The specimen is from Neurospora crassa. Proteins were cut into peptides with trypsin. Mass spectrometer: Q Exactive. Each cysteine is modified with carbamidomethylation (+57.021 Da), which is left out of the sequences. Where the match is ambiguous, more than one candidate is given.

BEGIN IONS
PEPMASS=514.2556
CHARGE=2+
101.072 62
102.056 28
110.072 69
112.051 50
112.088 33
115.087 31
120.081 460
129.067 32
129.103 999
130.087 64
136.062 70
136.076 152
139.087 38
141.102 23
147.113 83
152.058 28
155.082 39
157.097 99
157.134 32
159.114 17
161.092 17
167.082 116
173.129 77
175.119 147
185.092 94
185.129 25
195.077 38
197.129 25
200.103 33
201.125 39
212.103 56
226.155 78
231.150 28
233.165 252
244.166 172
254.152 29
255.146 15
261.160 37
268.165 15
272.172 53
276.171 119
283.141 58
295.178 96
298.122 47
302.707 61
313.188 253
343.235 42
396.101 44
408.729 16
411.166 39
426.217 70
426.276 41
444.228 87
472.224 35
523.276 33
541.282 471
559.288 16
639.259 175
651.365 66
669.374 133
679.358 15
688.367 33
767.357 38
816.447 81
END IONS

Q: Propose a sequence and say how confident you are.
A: IFKPMS[+79.9663]PK
Estimated confidence: 99%

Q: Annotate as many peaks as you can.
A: 147.113 (y1), 244.166 (y2), 411.166 (y3), 639.259 (y5), 767.357 (y6), 261.160 (b2), 129.103 (y1-H2O), 130.087 (y1-NH3), 226.155 (y2-H2O), 313.188 (y3-H3PO4), 444.228 (y4-H3PO4), 541.282 (y5-H3PO4), 669.374 (y6-H3PO4), 816.447 (y7-H3PO4), 408.729 (y7-H3PO4 2+), 233.165 (a2), 276.171 (int. FK), 396.101 (int. PMS[+79.9663]), 120.081 (immonium F)

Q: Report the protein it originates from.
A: Fso1 (so, Q7SDK1), residues 34 to 41.